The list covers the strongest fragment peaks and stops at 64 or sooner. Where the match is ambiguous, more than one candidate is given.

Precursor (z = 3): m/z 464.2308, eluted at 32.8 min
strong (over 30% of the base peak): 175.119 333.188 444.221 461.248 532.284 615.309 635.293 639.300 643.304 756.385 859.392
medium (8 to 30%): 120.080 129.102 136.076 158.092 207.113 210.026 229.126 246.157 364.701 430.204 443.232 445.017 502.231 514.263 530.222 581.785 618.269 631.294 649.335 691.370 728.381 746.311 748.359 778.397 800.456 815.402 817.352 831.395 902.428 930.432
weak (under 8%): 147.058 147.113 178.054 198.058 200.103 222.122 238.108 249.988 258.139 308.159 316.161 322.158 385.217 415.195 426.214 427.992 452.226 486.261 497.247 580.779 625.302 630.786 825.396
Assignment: IDREELCAQSAR
Assignment confidence: high, 95%
Lower-ranked matches: n/a
Modifications: none
Chemical formula: C55H95N19O21S
Monoisotopic mass: 1389.6671 Da
Precursor mass error: +2.5 ppm
Matched intensity: 67%
Order not shown by the fragments: none
Peak annotations: 158.09 is y1-17 | 175.12 is y1 | 200.10 is internal AQ | 222.12 is y4-18^2+ | 229.13 is y2-17 | 246.16 is y2 | 316.16 is y3-17 | 322.16 is b5^2+ | 333.19 is y3 | 385.22 is b3 | 415.20 is internal REE | 430.20 is b7^2+ | 443.23 is y4-18 | 444.22 is y4-17 | 461.25 is y4 | 514.26 is b4 | 530.22 is internal DREE | 532.28 is y5 | 581.79 is y10^2+ | 615.31 is a5 | 618.27 is y6-17 | 625.30 is b5-18 | 630.79 is y11-17^2+ | 635.29 is y6 | 639.30 is y11^2+ | 643.30 is b5 | 756.39 is b6 | 859.39 is b7 | 930.43 is b8

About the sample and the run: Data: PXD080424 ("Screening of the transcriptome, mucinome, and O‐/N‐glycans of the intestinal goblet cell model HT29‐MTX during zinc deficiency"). Taxonomy: Homo sapiens. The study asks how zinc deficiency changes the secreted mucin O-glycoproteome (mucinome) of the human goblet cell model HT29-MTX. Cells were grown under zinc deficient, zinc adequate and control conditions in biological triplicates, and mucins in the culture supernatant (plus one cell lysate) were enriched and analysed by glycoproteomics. Enzymatic digestion was performed using trypsin. Mass spectrometer: Orbitrap Eclipse. Fragmentation method: HCD.